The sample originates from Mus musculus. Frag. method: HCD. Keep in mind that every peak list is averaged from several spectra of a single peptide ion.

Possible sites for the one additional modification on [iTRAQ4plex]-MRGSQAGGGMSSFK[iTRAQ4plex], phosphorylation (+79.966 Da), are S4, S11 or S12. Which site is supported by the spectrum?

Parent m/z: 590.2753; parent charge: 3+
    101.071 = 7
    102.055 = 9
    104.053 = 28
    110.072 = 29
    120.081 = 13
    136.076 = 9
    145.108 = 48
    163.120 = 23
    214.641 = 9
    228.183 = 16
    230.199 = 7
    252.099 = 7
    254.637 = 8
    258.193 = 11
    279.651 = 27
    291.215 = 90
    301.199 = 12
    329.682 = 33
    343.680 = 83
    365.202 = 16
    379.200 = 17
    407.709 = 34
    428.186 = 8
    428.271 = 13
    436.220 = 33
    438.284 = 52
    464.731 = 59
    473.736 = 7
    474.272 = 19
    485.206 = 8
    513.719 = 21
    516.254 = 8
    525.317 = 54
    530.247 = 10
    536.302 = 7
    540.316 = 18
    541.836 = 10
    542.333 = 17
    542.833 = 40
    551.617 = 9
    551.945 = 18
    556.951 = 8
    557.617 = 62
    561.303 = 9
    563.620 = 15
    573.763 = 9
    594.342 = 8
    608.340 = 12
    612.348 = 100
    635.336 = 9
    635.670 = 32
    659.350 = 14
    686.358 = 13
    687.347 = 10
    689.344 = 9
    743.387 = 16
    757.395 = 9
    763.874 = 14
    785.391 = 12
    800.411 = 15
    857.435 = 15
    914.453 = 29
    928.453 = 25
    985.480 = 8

When tested against b9++ at 513.719, y4+ at 612.348 and y8+ at 914.453, the placement at S4 holds and the placement at S11 does not. The observation of y3+ at 525.317, y4+ at 612.348 and y8+ at 914.453 is consistent with S4 and inconsistent with S12. Result: site S4, [iTRAQ4plex]-MRGS[Phospho]QAGGGMSSFK[iTRAQ4plex].

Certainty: high, 99%
Fragment matches: 101.07 Imm-Q | 104.05 Imm-M | 120.08 Imm-F | 145.11 cleaved tag | 279.65 b4-H3PO4++ | 291.22 y1+ | 343.68 b5-H3PO4++ | 379.20 b6-H3PO4++ | 407.71 b7-H3PO4++ | 428.19 b6++ | 436.22 b8-H3PO4++ | 438.28 y2+ | 464.73 b9-H3PO4++ | 485.21 b8++ | 513.72 b9++ | 525.32 y3+ | 530.25 b10-H3PO4++ | 557.62 p-H3PO4+++ | 573.76 b11-H3PO4++ | 594.34 y4-H2O+ | 612.35 y4+ | 686.36 b5-H3PO4+ | 743.39 y5+ | 757.40 b6-H3PO4+ | 800.41 y6+ | 857.44 y7+ | 914.45 y8+ | 928.45 b9-H3PO4+ | 985.48 y9+